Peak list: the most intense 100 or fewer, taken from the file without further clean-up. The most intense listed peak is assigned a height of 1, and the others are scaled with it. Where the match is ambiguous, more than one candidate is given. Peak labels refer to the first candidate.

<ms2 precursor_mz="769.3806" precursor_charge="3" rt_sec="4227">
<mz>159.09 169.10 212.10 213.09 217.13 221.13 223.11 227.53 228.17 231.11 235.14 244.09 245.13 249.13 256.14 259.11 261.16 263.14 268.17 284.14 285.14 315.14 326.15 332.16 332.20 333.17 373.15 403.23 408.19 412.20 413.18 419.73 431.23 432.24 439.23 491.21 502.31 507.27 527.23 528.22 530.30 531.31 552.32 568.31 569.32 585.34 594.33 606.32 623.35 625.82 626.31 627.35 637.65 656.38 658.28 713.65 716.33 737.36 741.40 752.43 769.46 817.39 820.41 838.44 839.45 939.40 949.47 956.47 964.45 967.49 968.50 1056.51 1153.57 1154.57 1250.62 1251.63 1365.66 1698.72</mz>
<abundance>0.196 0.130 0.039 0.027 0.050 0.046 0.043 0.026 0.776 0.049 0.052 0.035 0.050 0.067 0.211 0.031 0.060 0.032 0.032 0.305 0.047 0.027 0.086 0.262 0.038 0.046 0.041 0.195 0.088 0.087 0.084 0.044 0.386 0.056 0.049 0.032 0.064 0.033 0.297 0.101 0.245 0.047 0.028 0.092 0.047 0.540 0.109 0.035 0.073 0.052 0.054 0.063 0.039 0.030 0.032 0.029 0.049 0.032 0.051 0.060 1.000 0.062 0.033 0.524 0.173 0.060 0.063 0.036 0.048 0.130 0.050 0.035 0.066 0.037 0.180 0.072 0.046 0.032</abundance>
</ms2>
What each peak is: 261.16 is y(3) +GGK; 594.33 is y(6) +YVA; 741.40 is y(7) +F; 838.44 is y(8) +P; 419.73 is y(8)++; 967.49 is y(9) +E; 1250.62 is y(11) +PW; 625.82 is y(11)++; 1365.66 is y(12) +D; 169.10 is b(2) +PA; 332.16 is b(3) +Y; 431.23 is b(4) +V; 530.30 is b(5) +V; 627.35 is b(6) +P; 1056.51 is b(9) +WQD; 1153.57 is b(10) +P; 949.47 is y(9)-H2O; 403.23 is a(4); 408.19 is internal-PFY; 412.20 is internal-PWQ; 413.18 is internal-PWE; 527.23 is internal-PWQD; 159.09 is imm W; 528.22 is internal-PWQD iso1; 839.45 is y(8) iso1; 1154.57 is b(10) iso1
Putative peptide: PAYVVPWQDPWEPFYVAGGK (high)
Calculated mass: 2305.1208 Da | Error: -0.4 ppm | Matched intensity: 43% | Backbone bonds with an ion: 13 of 19 | From protein: Beta-1,4-glucuronyltransferase 1 (B4GAT1, O43505) | Protein positions: 315-334 | Measured neutral mass: 2305.120 Da | Order taken from the database: P1-A2, W7-Q8, Y15-A17, G18-K20

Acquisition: Biological source: Homo sapiens. Cleavage enzyme: trypsin. Fragment ions were generated by HCD.